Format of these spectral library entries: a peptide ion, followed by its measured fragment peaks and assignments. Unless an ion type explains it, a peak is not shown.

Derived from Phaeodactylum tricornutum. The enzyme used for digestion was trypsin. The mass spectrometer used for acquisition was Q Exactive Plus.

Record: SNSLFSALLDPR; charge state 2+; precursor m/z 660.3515
175.1181(17) [y1] 185.0548(2) [b2-NH3]
202.0814(13) [b2] 255.1430(4) [y2-NH3]
271.1025(18) [b3-H2O] 272.1707(100) [y2]
289.1139(7) [b3] 384.1868(6) [b4-H2O]
387.2000(2) [y3] 613.3635(5) [y5]
684.3973(7) [y6] 771.4334(17) [y7]
918.5012(21) [y8] 1118.6143(2) [y10]
How sure: very high, 99%

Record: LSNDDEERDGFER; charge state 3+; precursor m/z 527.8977
112.0864(7) [imm. R-NH3] 120.0802(10) [imm. F]
158.0916(9) [y1-NH3] 173.1275(24) [a2]
175.1181(50) [y1] 201.1221(14) [b2]
202.0809(6) [int. SN] 287.1333(3) [y2-NH3]
390.1906(12) [y6^2] 454.7124(20) [y7^2]
508.2493(34) [y4] 510.2303(2) [y8-H2O^2]
510.7278(2) [y8-H2O^2+i] 519.2332(32) [y8^2]
576.7463(33) [y9^2] 623.2725(13) [y5]
634.2571(13) [y10^2] 682.7659(16) [y11-NH3^2]
691.2806(52) [y11^2] 725.7921(10) [y12-H2O^2]
726.2864(15) [y12-NH3^2] 734.7961(100) [y12^2]
891.3879(3) [y7-NH3] 1020.4333(3) [y8-NH3]
How sure: very high, 99%

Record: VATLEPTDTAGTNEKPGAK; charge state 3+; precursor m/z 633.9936
141.0649(3) [int. GT-H2O] 143.1175(57) [a2]
145.0963(8) [int. AT-CO] 147.1124(15) [y1]
155.0808(10) [int. PG] 159.0760(4) [int. GT]
171.1122(72) [b2] 173.0915(16) [int. AT]
181.0962(8) [int. PT-H2O] 187.1434(66) [int. TL-CO]
189.0865(3) [int. TD-CO] 197.1275(14) [int. TL-H2O]
199.1072(20) [int. PT] 201.1227(4) [y2-NH3]
215.1383(53) [int. TL] 217.0815(10) [int. TD]
226.1179(9) [int. PGA] 243.1328(17) [int. LE]
244.0915(3) [int. NE] 254.1488(34) [b3-H2O]
272.1588(34) [b3] 275.1704(7) [y3]
296.1242(13) [int. PTD-H2O] 300.1202(4) [int. TDT-H2O]
314.1334(31) [int. PTD] 318.1285(4) [int. TDT]
344.1804(9) [int. TLE] 354.2117(4) [y4-H2O]
367.2324(11) [b4-H2O] 372.2230(100) [y4]
402.1595(9) [int. GTNE] 415.1793(10) [int. PTDT]
451.2441(4) [y9^2] 486.2195(14) [int. PTDTA]
486.7562(6) [y10^2] 496.2747(18) [b5-H2O]
500.3175(19) [y5] 537.2813(10) [y11^2]
594.7922(12) [y12^2] 629.3593(4) [y6]
636.3134(3) [y13-H2O^2] 645.3157(14) [y13^2]
684.8376(14) [y14-H2O^2] 693.8444(96) [y14^2]
743.4041(18) [y7] 749.3611(21) [y15-H2O^2]
758.3621(8) [y15^2] 809.4070(4) [b8-H2O]
844.4501(14) [y8] 901.4713(61) [y9]
954.4967(6) [y10-H2O] 972.5085(27) [y10]
1073.5520(17) [y11] 1188.5833(15) [y12]
1289.6283(12) [y13] 1386.6785(16) [y14]
How sure: very high, 99%

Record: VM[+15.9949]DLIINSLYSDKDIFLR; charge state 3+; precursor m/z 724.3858
158.0917(7) [y1-NH3] 173.1279(13) [int. SL-CO]
175.1180(57) [y1] 183.1120(30) [b2-CH4SO]
199.1797(35) [int. LI-CO] 200.1389(10) [int. IN-CO]
201.1218(34) [int. SL] 202.0814(19) [int. NS]
227.1741(28) [int. LI] 228.1329(20) [int. IN]
229.1172(62) [int. DL] 233.1636(25) [int. IF-CO]
244.1299(6) [int. DK] 247.1097(42) [b2]
261.1588(12) [int. IF] 263.0686(41) [int. M[+15.9949]D]
288.2013(14) [y2] 297.1523(23) [int. INS-H2O]
298.1386(18) [b3-CH4SO] 315.1638(31) [int. INS]
341.2156(7) [int. IIN] 342.2009(40) [int. DLI]
362.1355(78) [b3] 376.1512(44) [int. M[+15.9949]DL]
411.2224(6) [b4-CH4SO] 428.2487(13) [int. IINS]
435.2685(17) [y3] 447.2221(22) [a4]
475.2185(18) [b4] 489.2348(11) [int. M[+15.9949]DLI]
497.2686(12) [y8^2] 548.3527(48) [y4]
578.8026(13) [y9^2] 588.3073(6) [b5]
663.3825(23) [y5] 678.8583(15) [y11^2]
703.0531(12) [precursor-CH4SO^3] 726.8734(5) [y12-H2O^2]
727.3654(13) [y12-NH3^2] 735.8785(53) [y12^2]
791.4764(39) [y6] 792.4178(56) [y13^2]
848.9626(24) [y14^2] 905.4982(11) [y15^2]
906.5124(23) [y7] 963.0206(12) [y16^2]
963.5167(18) [y16^2+i] 976.5171(5) [y8-NH3]
993.5306(96) [y8] 1139.5736(7) [y9-NH3]
1156.5962(100) [y9] 1269.6821(31) [y10]
1356.7054(38) [y11] 1453.7336(12) [y12-NH3]
1470.7556(54) [y12] 1583.8381(28) [y13]
How sure: very high, 99%

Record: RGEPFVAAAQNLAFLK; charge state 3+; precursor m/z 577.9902
120.0806(51) [imm. F] 129.1019(28) [y1-H2O]
130.0858(17) [y1-NH3] 143.0809(13) [int. AA]
143.1174(9) [int. VA-CO] 147.1122(26) [y1]
157.1329(2) [int. LA-CO] 171.1118(7) [int. VA]
185.1283(4) [int. LA] 200.1023(10) [int. AQ]
200.1384(7) [int. NL-CO] 217.1333(8) [int. PF-CO]
219.1120(5) [int. AF] 228.1336(12) [int. NL]
233.1638(6) [int. FL-CO] 242.1487(2) [int. VAA]
242.1852(4) [y2-H2O] 243.1080(7) [int. QN]
245.1276(6) [int. PF] 260.1959(18) [y2]
261.1584(5) [int. FL] 271.1369(3) [int. AAQ]
294.1496(5) [b5^2] 299.1701(11) [int. NLA]
314.1436(5) [int. AQN] 332.1950(5) [int. LAF]
343.1712(18) [b3] 343.6837(12) [b6^2]
356.1910(3) [int. QNL] 379.2021(10) [b7^2]
407.2637(21) [y3] 414.7190(5) [b8^2]
440.2231(23) [b4] 446.2368(5) [int. NLAF]
478.3013(19) [y4] 559.2973(32) [a5]
571.2874(5) [b11^2] 587.2911(100) [b5]
591.3865(10) [y5] 627.8263(2) [b12^2]
658.3640(29) [a6] 686.3599(68) [b6]
705.4283(18) [y6] 729.4042(18) [a7]
757.3959(50) [b7] 800.4365(11) [a8]
816.4596(15) [y7-NH3] 828.4315(20) [b8]
833.4813(11) [y7] 871.4769(7) [a9]
887.4957(3) [y8-NH3] 899.4659(7) [b9]
904.5205(17) [y8] 975.5633(12) [y9]
1027.5240(4) [b10] 1046.5885(10) [y10]
1141.5605(2) [b11]
How sure: very high, 99%

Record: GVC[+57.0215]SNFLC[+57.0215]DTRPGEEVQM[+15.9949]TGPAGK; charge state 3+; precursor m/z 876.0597
186.1224(15) [y2-H2O] 204.1331(76) [y2]
226.1173(43) [int. GPA] 317.1260(66) [b3]
344.1011(27) [int. C[+57.0215]SN-H2O] 349.1480(27) [int. SNF]
354.2100(26) [y4-H2O] 362.1108(61) [int. C[+57.0215]SN]
372.2222(96) [y4] 429.2436(100) [y5]
501.1734(22) [b5-NH3] 509.1797(36) [int. C[+57.0215]SNF]
530.2928(55) [y6] 533.2135(18) [int. C[+57.0215]DTR]
613.3284(36) [y7-CH4SO] 659.3123(15) [y7-H2O]
660.2980(12) [y7-NH3] 665.2693(16) [b6]
677.3276(18) [y7] 736.8592(13) [y14^2]
741.3831(13) [y8-CH4SO] 755.3838(57) [y15-CH4SO^2]
778.8771(13) [y15-NH3^2] 787.3818(74) [y15^2]
805.3817(16) [y8] 812.8955(18) [y16-CH4SO^2]
813.3948(22) [y16-CH4SO^2+i] 840.4508(12) [y9-CH4SO]
844.8961(30) [y16^2] 892.9144(46) [y17-CH4SO^2]
893.4132(75) [y17-CH4SO^2+i] 924.9097(57) [y17^2]
925.4103(80) [y17^2+i] 949.4517(63) [y18-CH4SO^2]
972.9403(12) [y18-NH3^2] 981.4528(63) [y18^2]
981.9536(92) [y18^2+i] 1022.9890(38) [y19-CH4SO^2]
1023.4893(52) [y19-CH4SO^2+i] 1054.9905(31) [y19^2]
1055.4894(47) [y19^2+i] 1080.0103(17) [y20-CH4SO^2]
1103.4941(14) [y20-NH3^2] 1112.0111(21) [y20^2]
1112.5076(38) [y20^2+i] 1123.5264(39) [y21-CH4SO^2]
1147.0090(12) [y21-NH3^2] 1155.5258(32) [y21^2]
1156.0273(63) [y21^2+i] 1252.6094(22) [y13-CH4SO]
1316.6167(26) [y13] 1317.6139(29) [y13+i]
How sure: very high, 99%